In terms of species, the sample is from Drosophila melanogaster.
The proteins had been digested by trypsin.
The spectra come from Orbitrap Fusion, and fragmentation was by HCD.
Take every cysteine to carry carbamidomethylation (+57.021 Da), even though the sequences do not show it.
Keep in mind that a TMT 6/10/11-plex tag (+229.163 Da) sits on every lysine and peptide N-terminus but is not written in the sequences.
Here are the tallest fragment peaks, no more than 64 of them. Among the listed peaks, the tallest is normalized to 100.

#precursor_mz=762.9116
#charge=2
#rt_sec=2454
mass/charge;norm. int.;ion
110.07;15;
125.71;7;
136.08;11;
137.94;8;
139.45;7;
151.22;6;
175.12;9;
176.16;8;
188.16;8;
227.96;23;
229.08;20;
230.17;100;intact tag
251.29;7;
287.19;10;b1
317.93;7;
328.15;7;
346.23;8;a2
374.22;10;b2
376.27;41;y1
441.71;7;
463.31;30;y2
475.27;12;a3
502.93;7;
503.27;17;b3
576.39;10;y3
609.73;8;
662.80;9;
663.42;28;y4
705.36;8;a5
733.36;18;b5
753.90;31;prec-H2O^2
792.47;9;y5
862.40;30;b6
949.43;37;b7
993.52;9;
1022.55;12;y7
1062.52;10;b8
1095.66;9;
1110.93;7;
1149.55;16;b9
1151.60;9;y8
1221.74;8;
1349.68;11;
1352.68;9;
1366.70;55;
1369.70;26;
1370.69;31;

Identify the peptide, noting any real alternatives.
* GSETEESLSK, very strong

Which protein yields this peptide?
Guanylate kinase (oya, Q9VTB3), residues 169 to 178.